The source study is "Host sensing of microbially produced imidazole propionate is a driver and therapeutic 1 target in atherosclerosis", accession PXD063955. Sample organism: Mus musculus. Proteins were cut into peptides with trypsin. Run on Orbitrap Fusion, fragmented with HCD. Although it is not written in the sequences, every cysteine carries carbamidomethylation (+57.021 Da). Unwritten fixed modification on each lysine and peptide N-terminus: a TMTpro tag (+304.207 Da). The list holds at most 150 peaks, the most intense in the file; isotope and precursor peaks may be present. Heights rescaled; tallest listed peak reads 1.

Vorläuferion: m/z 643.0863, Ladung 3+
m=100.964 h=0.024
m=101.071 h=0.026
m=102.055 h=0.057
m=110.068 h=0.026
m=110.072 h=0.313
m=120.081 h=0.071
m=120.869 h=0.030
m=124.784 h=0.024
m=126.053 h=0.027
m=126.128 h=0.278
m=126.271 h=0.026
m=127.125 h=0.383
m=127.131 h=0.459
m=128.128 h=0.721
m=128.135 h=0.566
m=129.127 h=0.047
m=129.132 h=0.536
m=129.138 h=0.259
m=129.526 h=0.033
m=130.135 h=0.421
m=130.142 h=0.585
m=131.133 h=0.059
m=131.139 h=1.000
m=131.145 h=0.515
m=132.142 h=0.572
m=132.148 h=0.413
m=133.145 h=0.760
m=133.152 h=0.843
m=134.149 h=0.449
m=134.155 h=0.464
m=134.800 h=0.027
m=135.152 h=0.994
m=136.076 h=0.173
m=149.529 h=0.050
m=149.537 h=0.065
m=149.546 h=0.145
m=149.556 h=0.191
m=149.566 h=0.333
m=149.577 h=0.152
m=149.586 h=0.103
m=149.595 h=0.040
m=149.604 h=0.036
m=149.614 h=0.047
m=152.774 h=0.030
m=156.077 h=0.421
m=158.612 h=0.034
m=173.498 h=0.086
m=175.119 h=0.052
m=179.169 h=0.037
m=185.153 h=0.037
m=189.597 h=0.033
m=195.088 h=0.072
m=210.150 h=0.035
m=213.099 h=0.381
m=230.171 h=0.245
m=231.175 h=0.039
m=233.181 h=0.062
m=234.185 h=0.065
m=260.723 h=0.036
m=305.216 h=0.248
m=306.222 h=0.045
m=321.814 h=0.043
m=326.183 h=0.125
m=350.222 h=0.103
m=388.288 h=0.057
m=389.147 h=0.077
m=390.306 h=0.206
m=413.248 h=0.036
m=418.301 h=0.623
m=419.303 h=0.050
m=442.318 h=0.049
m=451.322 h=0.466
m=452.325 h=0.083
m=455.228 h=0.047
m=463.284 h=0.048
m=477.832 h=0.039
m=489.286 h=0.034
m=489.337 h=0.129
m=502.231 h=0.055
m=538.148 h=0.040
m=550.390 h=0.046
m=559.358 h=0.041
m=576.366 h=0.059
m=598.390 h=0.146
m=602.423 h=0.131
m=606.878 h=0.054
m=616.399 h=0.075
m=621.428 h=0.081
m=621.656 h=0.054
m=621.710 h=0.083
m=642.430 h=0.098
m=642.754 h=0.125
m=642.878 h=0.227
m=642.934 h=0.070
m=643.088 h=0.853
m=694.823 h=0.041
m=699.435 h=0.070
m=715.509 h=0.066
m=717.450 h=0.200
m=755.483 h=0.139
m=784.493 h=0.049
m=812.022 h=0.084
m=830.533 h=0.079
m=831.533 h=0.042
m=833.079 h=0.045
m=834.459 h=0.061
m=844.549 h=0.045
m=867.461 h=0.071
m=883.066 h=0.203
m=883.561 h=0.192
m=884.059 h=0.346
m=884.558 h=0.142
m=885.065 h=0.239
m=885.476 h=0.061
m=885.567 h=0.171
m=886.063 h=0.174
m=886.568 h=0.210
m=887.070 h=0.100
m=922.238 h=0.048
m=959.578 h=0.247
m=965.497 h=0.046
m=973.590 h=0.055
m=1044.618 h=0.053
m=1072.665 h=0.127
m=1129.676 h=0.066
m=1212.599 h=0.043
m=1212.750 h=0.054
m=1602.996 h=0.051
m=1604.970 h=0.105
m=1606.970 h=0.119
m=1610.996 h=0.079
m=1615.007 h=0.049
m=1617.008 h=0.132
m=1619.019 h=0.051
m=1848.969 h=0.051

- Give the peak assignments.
  451.32 = y1; 442.32 = y2++; 477.83 = y3++; 1212.75 = y5; 606.88 = y5++; 755.48 = y8++; 418.30 = b1; 489.34 = b2; 602.42 = b3; 715.51 = b4; 844.55 = b5; 973.59 = b6; 390.31 = a1; 643.09 = parent+++; 102.06 = imm. E; 305.22 = cleaved tag; 126.13 = reporter ion; 127.13 = reporter ion; 127.13 = reporter ion; 128.13 = reporter ion; 128.14 = reporter ion; 129.13 = reporter ion; 129.13 = reporter ion; 129.14 = reporter ion; 130.14 = reporter ion; 130.14 = reporter ion; 131.13 = reporter ion; 131.14 = reporter ion; 131.15 = reporter ion; 132.14 = reporter ion; 132.15 = reporter ion; 133.15 = reporter ion; 133.15 = reporter ion; 134.15 = reporter ion; 134.16 = reporter ion; 135.15 = reporter ion; 306.22 = cleaved tag 13C; 419.30 = b1 13C; 452.33 = y1 13C

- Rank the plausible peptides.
  IALLEEAKK
Match probability: 99%

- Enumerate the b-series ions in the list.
  b1, b2, b3, b4, b5 and b6.

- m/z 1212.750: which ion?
  mz=1212.750; ion=y5; description=the last 5 residues (EEAKK), charge 1+

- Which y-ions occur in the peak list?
  y1, y2, y3, y5 and y8.